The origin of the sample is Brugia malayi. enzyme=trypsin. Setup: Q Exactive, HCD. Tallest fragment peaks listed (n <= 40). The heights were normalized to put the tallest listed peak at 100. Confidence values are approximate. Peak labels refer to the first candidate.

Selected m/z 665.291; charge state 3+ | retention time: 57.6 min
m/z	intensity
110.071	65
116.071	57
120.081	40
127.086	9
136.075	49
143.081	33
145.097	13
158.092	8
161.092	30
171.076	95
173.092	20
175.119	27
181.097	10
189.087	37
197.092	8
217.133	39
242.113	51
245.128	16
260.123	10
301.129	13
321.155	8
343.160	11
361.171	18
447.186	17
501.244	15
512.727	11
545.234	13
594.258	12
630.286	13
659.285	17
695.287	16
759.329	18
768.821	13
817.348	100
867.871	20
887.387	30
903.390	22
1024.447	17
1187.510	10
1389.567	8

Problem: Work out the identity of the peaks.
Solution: [(175.119, "y1+"), (501.244, "y3+"), (630.286, "y4+"), (759.329, "y5+"), (887.387, "y6+"), (1024.447, "y7+"), (512.727, "y7++"), (1187.510, "y8+"), (594.258, "y8++"), (1389.567, "y10+"), (695.287, "y10++"), (768.821, "y11++"), (817.348, "y12++"), (867.871, "y13++"), (903.390, "y14++"), (189.087, "b2+"), (260.123, "b3+"), (361.171, "b4+"), (158.092, "y1-NH3+"), (321.155, "y2-NH3+"), (171.076, "b2-H2O+"), (242.113, "b3-H2O+"), (343.160, "b4-H2O+"), (545.234, "b10-H2O++"), (161.092, "a2+"), (659.285, "prec-H2O+++"), (145.097, "TA-CO internal"), (173.092, "TA internal"), (217.133, "PF-CO internal"), (245.128, "PF internal"), (301.129, "YH internal"), (447.186, "PFSD internal"), (110.071, "immonium H"), (120.081, "immonium F"), (136.075, "immonium Y")]

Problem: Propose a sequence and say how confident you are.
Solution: {"STATPFSDYHQEEYYR": "99%"}

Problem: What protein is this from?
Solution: Bm2363, isoform d; Bm2363, isoform e (Bma-ajm-1, A0A4E9EYC4), residues 732 to 747.